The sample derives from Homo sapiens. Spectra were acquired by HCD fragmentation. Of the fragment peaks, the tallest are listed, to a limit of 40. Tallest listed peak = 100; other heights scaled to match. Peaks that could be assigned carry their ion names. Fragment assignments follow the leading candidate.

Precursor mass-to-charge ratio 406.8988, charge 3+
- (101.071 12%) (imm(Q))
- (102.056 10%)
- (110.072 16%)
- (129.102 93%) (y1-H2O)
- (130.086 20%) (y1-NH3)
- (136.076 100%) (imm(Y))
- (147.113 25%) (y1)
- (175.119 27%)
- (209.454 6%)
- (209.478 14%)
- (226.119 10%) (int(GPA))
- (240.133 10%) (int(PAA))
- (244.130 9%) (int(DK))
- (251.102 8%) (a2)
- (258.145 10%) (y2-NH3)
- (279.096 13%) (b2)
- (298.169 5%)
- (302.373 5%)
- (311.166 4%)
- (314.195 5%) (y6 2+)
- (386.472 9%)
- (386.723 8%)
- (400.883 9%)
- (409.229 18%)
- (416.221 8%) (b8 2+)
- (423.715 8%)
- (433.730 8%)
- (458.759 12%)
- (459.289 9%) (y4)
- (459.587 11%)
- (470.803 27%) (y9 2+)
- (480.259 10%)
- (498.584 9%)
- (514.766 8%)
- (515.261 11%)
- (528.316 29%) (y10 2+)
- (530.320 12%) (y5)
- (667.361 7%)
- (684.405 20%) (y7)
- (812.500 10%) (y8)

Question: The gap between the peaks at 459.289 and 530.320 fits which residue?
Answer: Peak-to-peak difference 71.031; matches alanine (A), residue mass 71.037.

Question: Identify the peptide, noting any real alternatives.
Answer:
1. YDKKGPAAIQK 0.99

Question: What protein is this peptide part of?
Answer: Keratin, type I cytoskeletal 9 (KRT9, P35527), residues 189 to 199.

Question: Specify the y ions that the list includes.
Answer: y1, y4, y5, y6, y7, y8, y9 and y10.

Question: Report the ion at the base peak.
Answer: It is imm(Y) at m/z 136.076: the immonium ion of tyrosine.

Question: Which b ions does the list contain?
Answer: b2 and b8.